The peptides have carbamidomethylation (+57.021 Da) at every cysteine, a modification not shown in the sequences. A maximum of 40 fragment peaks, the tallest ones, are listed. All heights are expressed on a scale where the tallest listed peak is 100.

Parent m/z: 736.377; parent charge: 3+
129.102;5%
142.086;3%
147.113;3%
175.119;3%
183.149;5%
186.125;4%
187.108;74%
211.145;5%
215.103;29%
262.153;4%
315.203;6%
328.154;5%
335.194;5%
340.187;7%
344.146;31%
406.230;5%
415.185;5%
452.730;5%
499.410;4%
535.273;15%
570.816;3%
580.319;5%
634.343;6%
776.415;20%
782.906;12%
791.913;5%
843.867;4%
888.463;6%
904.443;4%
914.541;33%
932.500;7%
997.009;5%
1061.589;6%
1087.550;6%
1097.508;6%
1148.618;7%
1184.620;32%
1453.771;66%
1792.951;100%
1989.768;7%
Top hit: DVEAPLEPAHSTAIAAVEASTK
Conf.: near certain
Could also be: -
Molecular formula: C95H155N25O35
Monoisotopic mass: 2206.1117 Da
Explained intensity: 77%
Protein: Pyruvate kinase (LOC113500423, A0A7E5W8P4)
Residues: 406-427
Order not shown by the fragments: D1-V2, P5-L6, P8-H10, T12-I14, S20-T21
Peak identities:
* 129.10 = y1-H2O
* 147.11 = y1
* 183.15 = int. PL-CO
* 187.11 = a2
* 211.15 = int. PL
* 215.10 = b2
* 335.19 = y3
* 340.19 = int. PLE
* 344.15 = b3
* 406.23 = y4
* 415.19 = b4
* 535.27 = y5
* 634.34 = y6
* 776.42 = y8
* 782.91 = y16-H2O^2
* 791.91 = y16^2
* 888.46 = y18-NH3^2
* 904.44 = b9-H2O
* 932.50 = y19^2
* 997.01 = y20^2
* 1061.59 = y11
* 1148.62 = y12
* 1453.77 = y15
* 1792.95 = y18

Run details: Species in the dataset: Spodoptera frugiperda and Trichoplusia ni. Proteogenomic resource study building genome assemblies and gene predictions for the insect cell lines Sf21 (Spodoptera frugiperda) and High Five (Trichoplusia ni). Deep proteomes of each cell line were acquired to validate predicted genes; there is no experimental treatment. Sample details: strain: High Five; material: cells; extract: tryptic peptides, high pH reversed-phase prefractionated; method: MaxQuant Andromeda peak list, HCD FTMS. For digestion, trypsin was used. Charge deconvolution was applied to those fragments whose charge was readable.